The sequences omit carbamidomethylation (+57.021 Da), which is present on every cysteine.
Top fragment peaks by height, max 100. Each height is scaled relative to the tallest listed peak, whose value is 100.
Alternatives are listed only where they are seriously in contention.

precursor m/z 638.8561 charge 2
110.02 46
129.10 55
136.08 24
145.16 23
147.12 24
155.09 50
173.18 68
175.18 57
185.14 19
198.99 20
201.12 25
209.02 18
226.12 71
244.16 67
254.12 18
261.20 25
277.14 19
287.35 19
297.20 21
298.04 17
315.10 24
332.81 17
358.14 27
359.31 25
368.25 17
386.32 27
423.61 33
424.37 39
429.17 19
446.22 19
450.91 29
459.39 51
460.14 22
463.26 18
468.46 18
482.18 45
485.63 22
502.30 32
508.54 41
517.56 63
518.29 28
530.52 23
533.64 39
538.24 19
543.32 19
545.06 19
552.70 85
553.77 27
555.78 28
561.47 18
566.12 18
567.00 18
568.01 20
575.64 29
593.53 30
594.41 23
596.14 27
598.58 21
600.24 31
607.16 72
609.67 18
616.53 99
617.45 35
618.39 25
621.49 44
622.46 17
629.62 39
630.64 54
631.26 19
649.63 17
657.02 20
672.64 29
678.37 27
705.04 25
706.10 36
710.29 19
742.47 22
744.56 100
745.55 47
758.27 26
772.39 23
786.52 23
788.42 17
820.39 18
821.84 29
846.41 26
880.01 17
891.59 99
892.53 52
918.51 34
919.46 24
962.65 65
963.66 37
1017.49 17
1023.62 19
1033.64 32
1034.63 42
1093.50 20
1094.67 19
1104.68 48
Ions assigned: 175.18 y1 +R, 359.31 y3 +LA, 616.53 y5 +EQ, 744.56 y6 +K, 891.59 y7 +F, 962.65 y8 +A, 1033.64 y9 +A, 517.56 y9^2, 1104.68 y10 +A, 173.18 b2 +AT, 244.16 b3 +A, 315.10 b4 +A, 386.32 b5 +A, 918.51 b9, 155.09 b2-H2O, 226.12 b3-H2O, 297.20 b4-H2O, 368.25 b5-H2O, 772.39 b8-H2O, 145.16 a2, 287.35 a4, 617.45 y5+i, 745.55 y6+i, 892.53 y7+i, 919.46 b9+i, 963.66 y8+i
Suggested sequence: ATAAAFKEQLAR 99%
Mods: none
Chemical formula: C56H93N17O17
Calculated monoisotopic mass: 1275.6935 Da
Matched intensity: 38%
Bonds covered: 8 of 11
From protein: Myosin J (TGME49_257470, A0A125YHI7)
Residues: 1192-1203
Taxon: Toxoplasma gondii
Neutral mass: 1275.698 Da
Order taken from the database: A1-T2, E8-Q9, L10-A11

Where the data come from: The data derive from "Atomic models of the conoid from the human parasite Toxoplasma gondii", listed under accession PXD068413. Sample origin: Toxoplasma gondii. Digestion enzyme: trypsin. Instrument of acquisition: Orbitrap Eclipse. Low-resolution MS/MS; allow 0.5 m/z on fragment masses.